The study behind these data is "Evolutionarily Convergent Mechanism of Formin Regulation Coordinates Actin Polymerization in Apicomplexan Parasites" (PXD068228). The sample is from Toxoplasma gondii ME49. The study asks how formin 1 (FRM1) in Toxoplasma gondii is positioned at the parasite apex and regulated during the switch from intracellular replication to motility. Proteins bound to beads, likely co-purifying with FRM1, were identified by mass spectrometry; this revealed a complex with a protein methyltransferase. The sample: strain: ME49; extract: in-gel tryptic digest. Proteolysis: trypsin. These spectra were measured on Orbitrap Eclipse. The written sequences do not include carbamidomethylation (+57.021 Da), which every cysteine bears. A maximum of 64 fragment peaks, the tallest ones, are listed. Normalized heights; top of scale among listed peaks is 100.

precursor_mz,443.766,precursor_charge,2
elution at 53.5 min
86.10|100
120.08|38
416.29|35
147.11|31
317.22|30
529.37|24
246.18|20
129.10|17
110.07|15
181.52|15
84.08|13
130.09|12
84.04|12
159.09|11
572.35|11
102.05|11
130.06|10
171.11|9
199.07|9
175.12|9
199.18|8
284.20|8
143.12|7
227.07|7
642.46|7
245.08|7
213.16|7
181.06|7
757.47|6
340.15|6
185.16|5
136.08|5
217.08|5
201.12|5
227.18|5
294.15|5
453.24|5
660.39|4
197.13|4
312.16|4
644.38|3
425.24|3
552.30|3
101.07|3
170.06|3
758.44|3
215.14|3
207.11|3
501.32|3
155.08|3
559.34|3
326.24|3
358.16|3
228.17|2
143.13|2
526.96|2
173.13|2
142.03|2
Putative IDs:
* EDLLVAVK (confident, 99%)
Chemical formula: C40H71N9O13 | Theoretical neutral mass: 885.5171 Da | Intensity explained: 68% | Cleavages seen: 7 of 7 | Protein's organism: Toxoplasma gondii | Observed mass: 885.517 Da | Stretches of unproven order: none
Ion assignments: 84.04 Imm-E-H2O | 84.08 Imm-K-NH3 | 86.10 Imm-L/I | 102.05 a(1) | 129.10 y(1)-H2O | 130.09 y(1)-NH3 | 143.12 internal VA-CO | 147.11 y(1) | 171.11 internal VA | 185.16 internal LV-CO | 199.18 internal LL-CO | 213.16 internal LV | 217.08 a(2) | 227.07 b(2)-H2O | 227.18 internal LL | 228.17 y(2)-H2O | 245.08 b(2) | 246.18 y(2) | 284.20 internal LVA | 317.22 y(3) | 326.24 internal LLV | 340.15 b(3)-H2O | 358.16 b(3) | 416.29 y(4) | 453.24 b(4)-H2O | 529.37 y(5) | 552.30 b(5)-H2O | 642.46 y(6) | 757.47 y(7)